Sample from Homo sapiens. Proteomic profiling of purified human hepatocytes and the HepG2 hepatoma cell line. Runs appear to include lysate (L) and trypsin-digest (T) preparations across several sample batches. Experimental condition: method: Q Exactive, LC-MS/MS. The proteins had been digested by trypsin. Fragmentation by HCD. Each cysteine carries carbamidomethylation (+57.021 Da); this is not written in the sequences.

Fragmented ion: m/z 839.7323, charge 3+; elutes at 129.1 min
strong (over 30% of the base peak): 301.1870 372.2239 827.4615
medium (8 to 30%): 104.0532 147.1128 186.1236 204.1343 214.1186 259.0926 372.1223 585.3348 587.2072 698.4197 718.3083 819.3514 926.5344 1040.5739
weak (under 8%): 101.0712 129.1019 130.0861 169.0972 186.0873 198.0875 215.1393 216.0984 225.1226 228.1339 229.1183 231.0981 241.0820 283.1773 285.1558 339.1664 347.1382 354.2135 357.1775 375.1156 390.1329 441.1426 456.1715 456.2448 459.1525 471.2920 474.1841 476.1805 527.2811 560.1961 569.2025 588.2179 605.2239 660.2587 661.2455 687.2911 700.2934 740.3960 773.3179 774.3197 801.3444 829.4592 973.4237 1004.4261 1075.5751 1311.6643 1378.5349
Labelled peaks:
- 147.1128: y(1) +K
- 204.1343: y(2) +G
- 301.1870: y(3) +P
- 372.2239: y(4) +A
- 471.2920: y(5) +V
- 585.3348: y(6) +N
- 698.4197: y(7) +I
- 827.4615: y(8) +E
- 926.5344: y(9) +V
- 1040.5739: y(10) +N
- 259.0926: b(2) +EE
- 390.1329: b(3) +M
- 605.2239: b(5) +SQ
- 718.3083: b(6) +L
- 819.3514: b(7) +T
- 1004.4261: b(9) +GQ
- 1378.5349: b(13)
- 129.1019: y(1)-H2O
- 130.0861: y(1)-NH3
- 186.1236: y(2)-H2O
- 283.1773: y(3)-H2O
- 354.2135: y(4)-H2O
- 241.0820: b(2)-H2O
- 372.1223: b(3)-H2O
- 459.1525: b(4)-H2O
- 587.2072: b(5)-H2O
- 700.2934: b(6)-H2O
- 801.3444: b(7)-H2O
- 231.0981: a(2)
- 169.0972: internal AP
- 186.0873: internal GQ
- 198.0875: internal SQ-H2O
- 214.1186: internal VN
- 215.1393: internal LT
- 216.0984: internal SQ
- 228.1339: internal IN
- 229.1183: internal VE
- 285.1558: internal NVA
- 339.1664: internal EIN-H2O
- 347.1382: internal MSQ
- 357.1775: internal EIN
- 375.1156: internal N[Deamidated]SGD
- 456.2448: internal NVEI
- 476.1805: internal EMSQ
- 101.0712: immonium Q
- 104.0532: immonium M
Assignment: EEMSQLTGQN[Deamidated]SGDVNVEINVAPGK
Estimated confidence: 80%
Alternative assignments: EEMSQLTGQ[Deamidated]NSGDVNVEINVAPGK - 15%
The peaks do not settle the modification site.
From protein: Keratin, type I cytoskeletal 9 (KRT9, P35527)
Species: Homo sapiens
Observed mass: 2516.175 Da